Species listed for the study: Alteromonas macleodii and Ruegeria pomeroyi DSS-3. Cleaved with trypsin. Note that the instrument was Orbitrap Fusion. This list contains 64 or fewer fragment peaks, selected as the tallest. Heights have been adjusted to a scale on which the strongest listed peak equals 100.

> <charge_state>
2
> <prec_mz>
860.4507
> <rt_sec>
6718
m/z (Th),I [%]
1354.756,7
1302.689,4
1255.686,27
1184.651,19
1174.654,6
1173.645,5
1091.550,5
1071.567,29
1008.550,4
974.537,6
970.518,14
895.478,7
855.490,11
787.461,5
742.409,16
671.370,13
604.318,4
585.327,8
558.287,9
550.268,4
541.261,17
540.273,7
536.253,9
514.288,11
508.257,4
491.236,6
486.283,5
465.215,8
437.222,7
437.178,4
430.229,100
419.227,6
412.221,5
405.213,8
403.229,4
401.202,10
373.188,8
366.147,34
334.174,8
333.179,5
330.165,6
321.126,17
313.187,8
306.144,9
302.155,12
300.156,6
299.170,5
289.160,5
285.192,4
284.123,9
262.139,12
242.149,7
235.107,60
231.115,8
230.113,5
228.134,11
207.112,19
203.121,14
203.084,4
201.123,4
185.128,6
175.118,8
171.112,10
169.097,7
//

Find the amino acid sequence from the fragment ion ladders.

Precursor neutral mass is 1718.887 Da (m/z 860.4507, charge state 2+).

Reading from the C-terminal end, the y series starts at water plus a proton (19.018):
y2 262.139: +243.121 = perhaps D + K, or R + S (order unknown)
y3 333.179: +71.040 = A
y4 430.229: +97.050 = P
y5 558.287: +128.058 = Q
y6 671.370: +113.083 = L/I
y7 742.409: +71.039 = A
y8 855.490: +113.081 = L/I
y9 970.518: +115.028 = D
y10 1071.567: +101.049 = T
y11 1184.651: +113.084 = L/I
y12 1255.686: +71.035 = A
y13 1354.756: +99.070 = V
Final y -> MH+: 365.14 = a gap of unknown composition

The b series is read from the N-terminus and starts from a proton (1.007):
b2 235.107: +234.100 = perhaps A + Y, or F + S, or H + P (order unknown)
b3 366.147: +131.040 = M
b4 465.215: +99.068 = V
b5 536.253: +71.038 = A

Together the steps give [234.100 Da]MVALTDLALQPA[243.121 Da], with each open stretch written as its mass. Mass does not tell L from I, so L stands for either.

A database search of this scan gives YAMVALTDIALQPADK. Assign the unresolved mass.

The gap of 234.100 is YA, calculated 234.100.
The gap of 243.121 is DK, calculated 243.122.
The whole peptide comes to 1718.891 Da, against 1718.887 measured.

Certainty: high, 99%
Peak assignments:
430.229: y(4)
235.107: b(2)
366.147: b(3)
1071.567: y(10)
1255.686: y(12)
207.112: a(2)
1184.651: y(11)
541.261: y(5)-NH3
742.409: y(7)
970.518: y(9)
203.121: internal MV-CO
671.370: y(6)
262.139: y(2)
302.155: internal AMV
855.490: y(8)
401.202: internal ALTD
284.123: internal PAD
536.253: b(5)
558.287: y(5)
373.188: internal AMVA
313.187: internal ALQ
465.215: b(4)
231.115: internal MV
1354.756: y(13)
540.273: y(5)-H2O
437.222: a(4)
169.097: internal PA
185.128: internal AL
330.165: internal LTD
300.156: internal DIA
333.179: y(3)
412.221: y(4)-H2O
203.084: internal AM
508.257: a(5)
Probable second peptide in the scan: VAAGLPMSFTQDDLQINGHAIEVR, charge 3, m/z 861.44; its peaks: b(2) 171.112, y(1) 175.118, b(3) 242.149, b(4) 299.170, y(3) 403.229, y(8) 895.478, y(9) 1008.550